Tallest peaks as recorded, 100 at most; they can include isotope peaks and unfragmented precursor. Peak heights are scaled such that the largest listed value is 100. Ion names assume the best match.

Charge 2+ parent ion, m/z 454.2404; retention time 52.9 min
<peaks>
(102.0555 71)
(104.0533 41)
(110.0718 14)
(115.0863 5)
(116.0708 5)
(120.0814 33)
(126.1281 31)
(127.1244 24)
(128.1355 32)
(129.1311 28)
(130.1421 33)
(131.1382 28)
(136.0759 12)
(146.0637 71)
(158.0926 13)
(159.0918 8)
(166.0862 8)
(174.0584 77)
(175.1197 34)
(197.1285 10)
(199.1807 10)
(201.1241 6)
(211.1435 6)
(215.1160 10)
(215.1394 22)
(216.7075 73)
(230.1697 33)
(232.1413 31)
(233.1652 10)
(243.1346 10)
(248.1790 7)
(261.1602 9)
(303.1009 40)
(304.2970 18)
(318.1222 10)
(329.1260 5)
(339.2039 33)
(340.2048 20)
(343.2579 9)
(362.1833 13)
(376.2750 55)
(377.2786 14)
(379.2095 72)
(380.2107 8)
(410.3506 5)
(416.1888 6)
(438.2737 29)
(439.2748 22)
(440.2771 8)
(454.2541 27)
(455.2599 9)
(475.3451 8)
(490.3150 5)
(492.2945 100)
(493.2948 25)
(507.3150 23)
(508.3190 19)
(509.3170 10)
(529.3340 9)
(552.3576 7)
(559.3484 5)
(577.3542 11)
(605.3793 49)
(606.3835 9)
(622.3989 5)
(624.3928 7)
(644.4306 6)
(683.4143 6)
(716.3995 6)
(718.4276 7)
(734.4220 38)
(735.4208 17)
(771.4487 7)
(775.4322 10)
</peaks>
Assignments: 102.0555: imm. E, 104.0533: imm. M, 120.0814: imm. F, 126.1281: tag reporter, 127.1244: tag reporter, 128.1355: tag reporter, 129.1311: tag reporter, 130.1421: tag reporter, 131.1382: tag reporter, 146.0637: a1+, 158.0926: y1-NH3+, 174.0584: b1+, 175.1197: y1+, 215.1160: y2-NH3+, 215.1394: EI-CO internal, 232.1413: y2+, 233.1652: IF-CO internal, 243.1346: EI internal, 261.1602: IF internal, 303.1009: b2+, 362.1833: y3-NH3+, 379.2095: y3+, 380.2107: y3+ isotope, 416.1888: b3+, 492.2945: y4+, 493.2948: y4+ isotope, 605.3793: y5+, 606.3835: y5+ isotope, 734.4220: y6+, 735.4208: y6+ isotope
First choice: [Acetyl]-MEIIFGR
Certainty: almost certain
Mods: acetylation on the N-terminus; Chemical formula: C41H66N10O11S; Monoisotopic mass: 906.4633 Da; Mass error: +3.2 ppm; Bonds covered: 6 of 6; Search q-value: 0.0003; Protein match: Beta,beta-carotene 15,15'-dioxygenase (Bco1, Q91XT5); Species: Rattus norvegicus; Measured neutral mass: 906.466 Da; Order taken from the database: none

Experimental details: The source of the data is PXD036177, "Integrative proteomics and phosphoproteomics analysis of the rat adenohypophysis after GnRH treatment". The sample was sourced from Rattus norvegicus. Sample details: material: adenohypophysis; multiplexed conditions: negative control and GnRH (gonadorelin) treated. The protease used was trypsin. Acquisition: HCD on Q Exactive HF.